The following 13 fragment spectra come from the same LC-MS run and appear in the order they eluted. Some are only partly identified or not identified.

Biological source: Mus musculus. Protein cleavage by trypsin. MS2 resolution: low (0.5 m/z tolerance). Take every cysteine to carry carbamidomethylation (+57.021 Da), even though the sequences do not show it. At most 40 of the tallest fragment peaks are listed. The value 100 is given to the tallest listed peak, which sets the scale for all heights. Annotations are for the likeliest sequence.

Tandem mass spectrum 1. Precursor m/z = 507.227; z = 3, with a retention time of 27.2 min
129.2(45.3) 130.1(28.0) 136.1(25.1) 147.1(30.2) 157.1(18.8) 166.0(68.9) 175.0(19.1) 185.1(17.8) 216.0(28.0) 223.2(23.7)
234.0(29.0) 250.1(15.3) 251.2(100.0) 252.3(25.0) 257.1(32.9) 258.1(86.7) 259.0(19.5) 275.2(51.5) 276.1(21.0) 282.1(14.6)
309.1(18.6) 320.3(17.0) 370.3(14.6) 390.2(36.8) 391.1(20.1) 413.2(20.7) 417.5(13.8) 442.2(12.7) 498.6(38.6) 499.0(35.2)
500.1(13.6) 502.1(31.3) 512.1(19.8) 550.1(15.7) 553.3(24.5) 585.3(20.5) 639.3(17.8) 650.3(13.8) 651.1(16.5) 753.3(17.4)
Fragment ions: 147.1 y1 | 275.2 y2 | 390.2 y3 | 553.3 y4 | 442.2 y7++ | 251.2 b2 | 129.2 y1-H2O | 257.1 y2-H2O | 258.1 y2-NH3 | 650.3 y5-NH3 | 223.2 a2 | 136.1 immonium Y
Possible sequences: {"IHPSDSDTNYN(deam)QK": "probable"}
Molecular formula: C63H94N18O26
Explained intensity: 43%
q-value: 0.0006

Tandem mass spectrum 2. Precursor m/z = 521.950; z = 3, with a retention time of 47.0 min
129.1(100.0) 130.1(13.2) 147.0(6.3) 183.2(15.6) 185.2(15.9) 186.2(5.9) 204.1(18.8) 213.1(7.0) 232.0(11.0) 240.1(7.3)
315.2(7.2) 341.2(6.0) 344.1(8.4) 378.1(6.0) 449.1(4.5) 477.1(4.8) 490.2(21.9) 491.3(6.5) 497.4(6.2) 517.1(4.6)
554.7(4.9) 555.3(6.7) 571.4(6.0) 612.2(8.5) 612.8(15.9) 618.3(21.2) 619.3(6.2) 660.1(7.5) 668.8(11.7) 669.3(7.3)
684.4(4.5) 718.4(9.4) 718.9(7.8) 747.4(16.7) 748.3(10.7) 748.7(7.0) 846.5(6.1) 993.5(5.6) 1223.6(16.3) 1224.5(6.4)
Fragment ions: 147.0 y1 | 204.1 y2 | 490.2 y5 | 618.3 y6 | 747.4 y7 | 846.5 y8 | 993.5 y9 | 497.4 y9++ | 555.3 y10++ | 1223.6 y11 | 612.8 y11++ | 668.8 y12++ | 341.2 b3 | 571.4 b5 | 129.1 y1-H2O | 315.2 y3-NH3 | 718.4 b6 or y13++ | 491.3 y5 iso1 | 619.3 y6 iso1 | 1224.5 y11 iso1
Possible sequences: {"KVIN(deam)DFVEKGTQGK": "probable"}
Molecular formula: C69H114N18O23
Explained intensity: 65%
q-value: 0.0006

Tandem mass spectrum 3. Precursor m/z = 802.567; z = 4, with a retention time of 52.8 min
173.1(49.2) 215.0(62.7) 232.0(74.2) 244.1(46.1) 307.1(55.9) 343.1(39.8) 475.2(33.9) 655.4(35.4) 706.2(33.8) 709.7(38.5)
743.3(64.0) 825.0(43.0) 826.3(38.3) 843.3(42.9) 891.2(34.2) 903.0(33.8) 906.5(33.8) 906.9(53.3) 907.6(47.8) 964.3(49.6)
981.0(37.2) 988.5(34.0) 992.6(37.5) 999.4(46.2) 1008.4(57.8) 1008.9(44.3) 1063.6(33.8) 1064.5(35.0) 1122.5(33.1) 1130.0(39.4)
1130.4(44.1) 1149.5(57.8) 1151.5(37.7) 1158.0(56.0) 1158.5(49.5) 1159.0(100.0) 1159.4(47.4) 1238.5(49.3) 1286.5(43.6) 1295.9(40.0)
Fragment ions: 307.1 y2 | 906.5 y8 | 843.3 y14++ | 907.6 y15++ | 1008.4 y17++ | 1130.4 y19++ | 1159.0 y20++ | 1238.5 y21++ | 826.3 y21+++ | 1295.9 y22++ | 992.6 y26+++ | 232.0 b2 | 891.2 b8
Possible sequences: {"ACNGVNDCGDQSDELCCKGCRGN(deam)ASLCK isolated at M+1": "possible", "ACNGVNDCGDQ(deam)SDELCCKGCRGNASLCK isolated at M+1": "unlikely", "ACN(deam)GVNDCGDQSDELCCKGCRGNASLCK isolated at M+1": "unlikely"}

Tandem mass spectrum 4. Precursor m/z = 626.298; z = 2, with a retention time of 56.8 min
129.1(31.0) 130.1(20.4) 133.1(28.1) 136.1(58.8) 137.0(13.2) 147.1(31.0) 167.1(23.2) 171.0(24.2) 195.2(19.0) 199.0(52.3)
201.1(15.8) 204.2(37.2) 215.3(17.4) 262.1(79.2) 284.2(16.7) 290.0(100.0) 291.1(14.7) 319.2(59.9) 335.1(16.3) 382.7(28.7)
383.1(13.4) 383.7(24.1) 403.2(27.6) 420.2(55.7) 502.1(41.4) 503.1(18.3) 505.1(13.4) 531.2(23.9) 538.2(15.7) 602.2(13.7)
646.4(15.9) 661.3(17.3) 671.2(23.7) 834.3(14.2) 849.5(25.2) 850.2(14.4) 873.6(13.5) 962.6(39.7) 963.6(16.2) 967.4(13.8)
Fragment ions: 147.1 y1 | 204.2 y2 | 319.2 y3 | 420.2 y4 | 661.3 y6 | 849.5 y8 | 962.6 y9 | 290.0 b2 | 403.2 b3 | 129.1 y1-H2O | 133.1 a1 | 262.1 a2 | 963.6 y9 iso1
Possible sequences: {"CELTSLQTN(deam)GK": "confident"}
Molecular formula: C50H86N14O21S
Explained intensity: 49%
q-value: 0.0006

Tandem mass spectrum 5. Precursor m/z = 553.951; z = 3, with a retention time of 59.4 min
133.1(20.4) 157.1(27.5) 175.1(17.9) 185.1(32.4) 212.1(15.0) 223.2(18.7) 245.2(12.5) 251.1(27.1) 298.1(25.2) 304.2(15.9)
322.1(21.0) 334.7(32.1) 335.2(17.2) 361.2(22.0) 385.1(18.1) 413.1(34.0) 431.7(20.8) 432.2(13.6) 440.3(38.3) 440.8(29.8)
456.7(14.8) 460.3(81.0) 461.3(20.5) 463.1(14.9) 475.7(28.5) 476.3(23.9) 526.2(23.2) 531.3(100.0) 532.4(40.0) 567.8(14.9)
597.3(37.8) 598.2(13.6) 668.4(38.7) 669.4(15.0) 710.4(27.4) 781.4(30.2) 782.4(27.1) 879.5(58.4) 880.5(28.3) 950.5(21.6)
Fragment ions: 175.1 y1 | 361.2 y3 | 460.3 y4 | 531.3 y5 | 668.4 y6 | 334.7 y6++ | 879.5 y8 | 950.5 y9 | 475.7 y9++ | 567.8 y11++ | 413.1 b3 | 526.2 b4 | 597.3 b5 | 710.4 b6 | 781.4 b7 | 157.1 y1-H2O | 245.2 y2-NH3 | 385.1 a3 | 461.3 y4 iso1 | 598.2 b5 iso1 | 669.4 y6 iso1 | 880.5 y8 iso1
Possible sequences: {"N(deam)CHLAIAPNHAVVSR": "probable"}
Molecular formula: C70H114N24O21S
Explained intensity: 63%
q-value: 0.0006

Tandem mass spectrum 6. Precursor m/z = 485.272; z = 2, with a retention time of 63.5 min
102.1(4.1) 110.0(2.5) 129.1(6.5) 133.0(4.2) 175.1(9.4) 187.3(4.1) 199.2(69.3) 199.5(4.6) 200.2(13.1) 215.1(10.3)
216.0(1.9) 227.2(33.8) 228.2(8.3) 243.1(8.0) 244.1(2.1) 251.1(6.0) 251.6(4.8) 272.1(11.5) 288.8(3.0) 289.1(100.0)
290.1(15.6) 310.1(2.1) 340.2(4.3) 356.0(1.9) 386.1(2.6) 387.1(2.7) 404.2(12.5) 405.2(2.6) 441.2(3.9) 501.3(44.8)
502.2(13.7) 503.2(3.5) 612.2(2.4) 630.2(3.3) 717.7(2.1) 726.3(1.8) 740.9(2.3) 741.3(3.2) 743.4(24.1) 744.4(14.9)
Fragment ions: 175.1 y1 | 289.1 y2 | 404.2 y3 | 501.3 y4 | 630.2 y5 | 743.4 y6 | 227.2 b2 | 340.2 b3 | 272.1 y2-NH3 | 386.1 y3-H2O | 387.1 y3-NH3 | 612.2 y5-H2O | 726.3 y6-NH3 | 199.2 a2 | 405.2 y3 iso1 | 502.2 y4 iso1 | 744.4 y6 iso1
Possible sequences: {"LILEPN(deam)NR": "probable"}
Molecular formula: C42H72N12O14
Explained intensity: 75%
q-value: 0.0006

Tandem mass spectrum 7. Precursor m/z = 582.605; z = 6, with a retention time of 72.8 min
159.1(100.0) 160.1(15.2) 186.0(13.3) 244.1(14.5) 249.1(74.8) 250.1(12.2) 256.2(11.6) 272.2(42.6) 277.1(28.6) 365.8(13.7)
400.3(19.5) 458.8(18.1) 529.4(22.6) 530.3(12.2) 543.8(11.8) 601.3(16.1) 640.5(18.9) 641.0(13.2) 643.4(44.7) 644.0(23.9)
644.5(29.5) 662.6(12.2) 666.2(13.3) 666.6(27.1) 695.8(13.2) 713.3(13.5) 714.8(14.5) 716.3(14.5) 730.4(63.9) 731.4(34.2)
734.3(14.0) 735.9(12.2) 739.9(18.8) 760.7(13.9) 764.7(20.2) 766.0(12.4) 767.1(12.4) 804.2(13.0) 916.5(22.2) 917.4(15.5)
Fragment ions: 272.2 y2 | 400.3 y3 | 529.4 y4 | 643.4 y5 | 730.4 y6 | 365.8 y6++ | 916.5 y7 | 458.8 y7++ | 543.8 y9++ | 601.3 y10++ | 277.1 b2 | 249.1 a2 | 159.1 immonium W | 731.4 y6 iso1 | 917.4 y7 iso1
Possible sequences: {"FECNSGFKIEGHKEIHCSEN(deam)GLWSNEKPR": "likely"}

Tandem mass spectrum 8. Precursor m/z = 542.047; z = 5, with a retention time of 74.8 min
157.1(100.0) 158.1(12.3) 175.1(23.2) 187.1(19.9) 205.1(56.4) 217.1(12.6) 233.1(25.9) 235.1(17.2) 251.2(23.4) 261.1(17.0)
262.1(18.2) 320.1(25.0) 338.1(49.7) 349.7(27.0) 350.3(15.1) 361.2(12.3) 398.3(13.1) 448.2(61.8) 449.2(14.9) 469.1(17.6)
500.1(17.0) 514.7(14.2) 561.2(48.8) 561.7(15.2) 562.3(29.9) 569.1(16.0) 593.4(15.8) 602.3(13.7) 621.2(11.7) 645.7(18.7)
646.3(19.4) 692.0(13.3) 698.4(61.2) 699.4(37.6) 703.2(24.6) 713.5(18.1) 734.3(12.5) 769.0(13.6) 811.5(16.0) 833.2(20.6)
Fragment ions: 175.1 y1 | 262.1 y2 | 361.2 y3 | 448.2 y4 | 561.2 y5 | 698.4 y6 | 349.7 y6++ | 811.5 y7 | 602.3 y10++ | 646.3 y11++ | 703.2 y12++ | 233.1 b2 | 157.1 y1-H2O | 205.1 a2 | 449.2 y4 iso1
Possible sequences: {"TMEAHPYSTM(ox)HNSN(deam)NYLHLSVSR": "possible", "TM(ox)EAHPYSTMHNSN(deam)NYLHLSVSR": "unlikely", "TM(ox)EAHPYSTMHNSNN(deam)YLHLSVSR": "unlikely", "TM(ox)EAHPYSTMHN(deam)SNNYLHLSVSR": "unlikely"}

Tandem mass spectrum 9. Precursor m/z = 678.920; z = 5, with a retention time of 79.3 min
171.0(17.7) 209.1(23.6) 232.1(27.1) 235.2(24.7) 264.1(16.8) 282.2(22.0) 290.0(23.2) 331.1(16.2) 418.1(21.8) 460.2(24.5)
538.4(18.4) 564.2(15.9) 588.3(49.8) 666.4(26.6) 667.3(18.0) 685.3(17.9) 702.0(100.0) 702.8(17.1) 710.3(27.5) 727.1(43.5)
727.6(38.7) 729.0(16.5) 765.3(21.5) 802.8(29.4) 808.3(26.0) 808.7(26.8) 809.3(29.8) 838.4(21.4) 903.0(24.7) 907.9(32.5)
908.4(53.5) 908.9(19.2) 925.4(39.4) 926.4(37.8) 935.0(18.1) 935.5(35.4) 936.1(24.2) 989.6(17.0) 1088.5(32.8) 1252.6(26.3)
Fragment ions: 538.4 y4 | 666.4 y5 | 838.4 y7 | 925.4 y8 | 1088.5 y9 | 907.9 y15++ | 727.1 y19+++ | 808.7 y21+++ | 935.5 y25+++ | 171.0 b2 | 331.1 b3 | 460.2 b4 | 588.3 b5 | 685.3 b6 | 765.3 b7-NH3 | 1252.6 y22-H2O++ or b12-NH3
Possible sequences: {"VACEQPPSVEN(deam)GVAHPHSEIYYSGDKVTYR": "likely"}

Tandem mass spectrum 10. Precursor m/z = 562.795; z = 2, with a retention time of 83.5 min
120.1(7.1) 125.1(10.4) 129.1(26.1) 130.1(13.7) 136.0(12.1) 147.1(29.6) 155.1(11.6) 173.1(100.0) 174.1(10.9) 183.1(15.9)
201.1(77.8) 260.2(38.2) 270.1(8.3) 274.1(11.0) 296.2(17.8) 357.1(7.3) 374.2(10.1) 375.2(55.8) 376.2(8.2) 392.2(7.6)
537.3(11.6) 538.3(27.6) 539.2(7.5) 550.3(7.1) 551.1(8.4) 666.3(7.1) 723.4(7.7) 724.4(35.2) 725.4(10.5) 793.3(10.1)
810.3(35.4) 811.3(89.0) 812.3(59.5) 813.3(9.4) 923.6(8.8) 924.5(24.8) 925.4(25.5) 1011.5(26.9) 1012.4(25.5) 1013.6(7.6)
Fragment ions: 147.1 y1 | 260.2 y2 | 375.2 y3 | 538.3 y4 | 724.4 y6 | 811.3 y7 | 924.5 y8 | 1011.5 y9 | 201.1 b2 | 129.1 y1-H2O | 357.1 y3-H2O | 793.3 y7-H2O | 183.1 b2-H2O | 296.2 b3-H2O | 173.1 a2 | 136.0 immonium Y | 376.2 y3 iso1 | 539.2 y4 iso1 | 725.4 y6 iso1 | 812.3 y7 iso1
Possible sequences: {"LSISGEYN(deam)LK": "probable"}
Molecular formula: C50H81N11O18
Explained intensity: 74%
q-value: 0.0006

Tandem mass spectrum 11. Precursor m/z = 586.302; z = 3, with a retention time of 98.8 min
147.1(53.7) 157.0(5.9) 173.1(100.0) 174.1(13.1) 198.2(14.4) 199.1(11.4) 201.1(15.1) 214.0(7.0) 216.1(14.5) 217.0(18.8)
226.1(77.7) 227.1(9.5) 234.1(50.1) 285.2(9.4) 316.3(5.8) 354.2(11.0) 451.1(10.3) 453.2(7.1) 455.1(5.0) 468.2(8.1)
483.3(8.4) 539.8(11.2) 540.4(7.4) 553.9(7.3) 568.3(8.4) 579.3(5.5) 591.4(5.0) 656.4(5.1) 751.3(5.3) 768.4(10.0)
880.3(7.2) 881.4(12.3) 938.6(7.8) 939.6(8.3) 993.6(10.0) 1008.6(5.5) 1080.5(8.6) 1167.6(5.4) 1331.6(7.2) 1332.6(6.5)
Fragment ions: 147.1 y1 | 234.1 y2 | 451.1 y4 | 553.9 y10++ | 1331.6 y12 | 201.1 b2 | 993.6 b9 | 1080.5 b10 | 216.1 y2-H2O | 217.0 y2-NH3 | 173.1 a2 | 1332.6 y12 iso1
Possible sequences: {"SLPQPQKVN(deam)SILGCSQ": "likely", "SLPQPQ(deam)KVNSILGCSQ": "unlikely", "SLPQ(deam)PQKVNSILGCSQ": "unlikely"}

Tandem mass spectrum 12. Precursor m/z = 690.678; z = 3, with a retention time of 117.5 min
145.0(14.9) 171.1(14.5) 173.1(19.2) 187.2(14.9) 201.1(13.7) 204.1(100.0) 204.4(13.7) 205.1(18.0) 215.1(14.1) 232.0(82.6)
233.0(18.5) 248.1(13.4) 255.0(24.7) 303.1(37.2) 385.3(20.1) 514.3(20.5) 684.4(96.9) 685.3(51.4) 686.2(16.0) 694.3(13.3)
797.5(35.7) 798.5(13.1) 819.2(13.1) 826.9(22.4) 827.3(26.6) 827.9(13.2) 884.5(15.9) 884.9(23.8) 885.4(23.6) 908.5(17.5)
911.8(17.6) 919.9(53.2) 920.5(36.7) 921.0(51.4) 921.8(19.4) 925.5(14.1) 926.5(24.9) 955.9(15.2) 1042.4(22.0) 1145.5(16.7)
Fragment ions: 385.3 y3 | 514.3 y4 | 684.4 y6 | 797.5 y7 | 925.5 y8 | 827.3 y14++ | 884.9 y15++ | 919.9 y16++ | 955.9 y17++ | 232.0 b2 | 303.1 b3 | 1145.5 b10 | 694.3 b12++ | 908.5 y8-NH3 | 204.1 a2 | 685.3 y6 iso1
Possible sequences: {"CAAN(deam)GRWVNDQLGIELPR": "probable", "CAANGRWVN(deam)DQLGIELPR": "unlikely"}
Molecular formula: C88H140N28O28S
Explained intensity: 57%

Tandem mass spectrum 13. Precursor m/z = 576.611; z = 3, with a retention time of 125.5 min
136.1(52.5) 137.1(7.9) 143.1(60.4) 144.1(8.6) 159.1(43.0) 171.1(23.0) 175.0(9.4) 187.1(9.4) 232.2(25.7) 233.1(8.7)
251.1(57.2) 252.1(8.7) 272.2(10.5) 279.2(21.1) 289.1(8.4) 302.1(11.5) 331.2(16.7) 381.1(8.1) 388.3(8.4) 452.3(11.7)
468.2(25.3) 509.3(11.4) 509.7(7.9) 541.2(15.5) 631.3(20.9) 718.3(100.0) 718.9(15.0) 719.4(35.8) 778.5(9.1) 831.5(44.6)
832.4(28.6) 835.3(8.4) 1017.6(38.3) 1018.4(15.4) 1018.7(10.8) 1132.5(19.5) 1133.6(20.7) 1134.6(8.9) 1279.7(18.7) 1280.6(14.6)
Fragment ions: 175.0 y1 | 232.2 y2 | 331.2 y3 | 468.2 y4 | 631.3 y5 | 718.3 y6 | 831.5 y7 | 1017.6 y8 | 509.3 y8++ | 1132.5 y9 | 1279.7 y10 | 171.1 b2 | 143.1 a2 | 136.1 immonium Y | 159.1 immonium W | 832.4 y7 iso1 | 1280.6 y10 iso1
Possible sequences: {"VAN(deam)YFDWISYHVGR": "probable"}
Molecular formula: C82H110N20O22
Explained intensity: 63%